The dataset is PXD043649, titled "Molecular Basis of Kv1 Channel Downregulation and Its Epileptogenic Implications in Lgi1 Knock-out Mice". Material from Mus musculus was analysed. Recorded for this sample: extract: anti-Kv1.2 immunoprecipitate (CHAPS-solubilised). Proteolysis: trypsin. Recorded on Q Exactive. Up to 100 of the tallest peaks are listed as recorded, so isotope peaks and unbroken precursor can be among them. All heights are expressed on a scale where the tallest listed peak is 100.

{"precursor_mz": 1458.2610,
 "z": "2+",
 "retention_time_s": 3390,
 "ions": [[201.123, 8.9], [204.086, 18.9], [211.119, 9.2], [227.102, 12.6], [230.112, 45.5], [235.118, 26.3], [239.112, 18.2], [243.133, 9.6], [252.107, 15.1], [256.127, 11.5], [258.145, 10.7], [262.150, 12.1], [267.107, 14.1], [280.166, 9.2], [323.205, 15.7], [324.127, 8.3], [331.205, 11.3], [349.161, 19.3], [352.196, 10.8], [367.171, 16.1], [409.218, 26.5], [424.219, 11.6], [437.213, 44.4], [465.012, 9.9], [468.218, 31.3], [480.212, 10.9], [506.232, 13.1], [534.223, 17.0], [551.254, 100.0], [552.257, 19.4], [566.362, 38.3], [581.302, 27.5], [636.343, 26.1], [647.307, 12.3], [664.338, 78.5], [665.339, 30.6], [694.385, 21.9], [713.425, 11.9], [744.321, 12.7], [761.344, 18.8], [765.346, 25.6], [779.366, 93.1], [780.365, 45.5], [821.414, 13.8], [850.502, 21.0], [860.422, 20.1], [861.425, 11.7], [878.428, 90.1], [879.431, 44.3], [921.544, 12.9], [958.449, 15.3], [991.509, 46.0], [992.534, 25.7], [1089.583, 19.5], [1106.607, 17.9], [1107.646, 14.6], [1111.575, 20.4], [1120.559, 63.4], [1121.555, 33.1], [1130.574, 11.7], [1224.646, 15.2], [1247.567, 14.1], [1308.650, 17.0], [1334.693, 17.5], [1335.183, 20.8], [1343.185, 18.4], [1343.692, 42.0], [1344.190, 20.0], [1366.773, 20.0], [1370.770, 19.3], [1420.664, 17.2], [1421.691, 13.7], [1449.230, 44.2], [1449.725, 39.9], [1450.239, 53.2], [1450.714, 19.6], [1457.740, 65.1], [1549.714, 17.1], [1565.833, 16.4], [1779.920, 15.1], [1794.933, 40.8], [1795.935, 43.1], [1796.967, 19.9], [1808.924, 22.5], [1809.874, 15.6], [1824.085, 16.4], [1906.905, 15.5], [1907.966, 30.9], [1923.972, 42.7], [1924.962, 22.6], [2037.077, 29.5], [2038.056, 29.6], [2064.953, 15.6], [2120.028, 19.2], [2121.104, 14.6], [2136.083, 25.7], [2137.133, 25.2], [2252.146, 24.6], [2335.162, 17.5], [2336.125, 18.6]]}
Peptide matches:
1) LGEHNIN[Deamidated]VLEGNEQFIDAANIIKHPK isolated at M+1	90%
Formula: C129H204N36O41 | Monoisotopic mass: 2913.4985 Da | Cleavages seen: 10 of 25 | Taxon: Mus musculus | Observed mass: 2914.507 Da (M+1 peak) | Order not fixed by the main ion series: L1-H4, G11-E13, F15-I16, D17-K26
Peak labels:
1106.607 → y10
1366.773 → y12
1794.933 → y16
1923.972 → y17
2037.077 → y18
437.213 → b4
551.254 → b5
664.338 → b6
779.366 → b7
878.428 → b8
991.509 → b9
1120.559 → b10
1420.664 → b13
1089.583 → y10-NH3
534.223 → b5-NH3
647.307 → b6-NH3
761.344 → b7-H2O
860.422 → b8-H2O
1906.905 → b17-NH3
409.218 → a4
636.343 → a6
1449.230 → precursor-NH3++
1457.740 → precursor++
324.127 → internal GEH
552.257 → b5 isotope
665.339 → b6 isotope
780.365 → b7 isotope
861.425 → b8-H2O isotope
879.431 → b8 isotope
1121.555 → b10 isotope
1449.725 → precursor-NH3++ isotope
1450.239 → precursor-NH3++ 2nd isotope
1795.935 → y16 isotope
1924.962 → y17 isotope